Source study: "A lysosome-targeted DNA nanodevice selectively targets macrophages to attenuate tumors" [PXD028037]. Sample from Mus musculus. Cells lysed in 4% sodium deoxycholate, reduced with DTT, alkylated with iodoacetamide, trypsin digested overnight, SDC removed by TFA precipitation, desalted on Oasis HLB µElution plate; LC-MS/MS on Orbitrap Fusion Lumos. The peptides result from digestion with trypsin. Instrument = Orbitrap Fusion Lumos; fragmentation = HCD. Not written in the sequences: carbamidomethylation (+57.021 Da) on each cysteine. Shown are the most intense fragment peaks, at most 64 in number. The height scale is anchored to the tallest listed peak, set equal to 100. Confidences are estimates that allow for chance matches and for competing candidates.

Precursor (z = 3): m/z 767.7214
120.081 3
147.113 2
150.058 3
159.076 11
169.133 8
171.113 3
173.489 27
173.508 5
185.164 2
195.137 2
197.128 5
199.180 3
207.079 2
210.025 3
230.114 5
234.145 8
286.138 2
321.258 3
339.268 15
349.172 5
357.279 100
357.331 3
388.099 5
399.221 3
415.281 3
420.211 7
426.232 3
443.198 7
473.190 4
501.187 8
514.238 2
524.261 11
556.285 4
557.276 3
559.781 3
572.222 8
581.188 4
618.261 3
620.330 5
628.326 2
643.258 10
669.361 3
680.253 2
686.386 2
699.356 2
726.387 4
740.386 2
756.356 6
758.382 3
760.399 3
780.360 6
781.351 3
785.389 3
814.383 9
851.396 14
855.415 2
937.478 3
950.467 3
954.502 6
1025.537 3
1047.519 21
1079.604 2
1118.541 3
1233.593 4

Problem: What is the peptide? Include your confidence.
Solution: {"SAAPVMDLLGLDAPVACSIAN(deam)SK": "firm, 99%"}

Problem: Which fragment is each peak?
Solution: 147.113 (y1), 159.076 (b2), 230.114 (b3), 234.145 (y2), 286.138 (internal GLD), 349.172 (y3), 420.211 (y4), 426.232 (b5), 443.198 (internal PVMD), 524.261 (y10++), 556.285 (internal PVMDL), 557.276 (b6), 559.781 (y11++), 620.330 (y6), 669.361 (internal PVMDLL), 780.360 (y7), 785.389 (b8), 851.396 (y8), 937.478 (b10-H2O), 950.467 (y9), 1047.519 (y10), 1118.541 (y11), 1233.593 (y12)

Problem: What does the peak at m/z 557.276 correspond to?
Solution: m/z 557.276: b6, the first 6 residues (SAAPVM), charge 1+.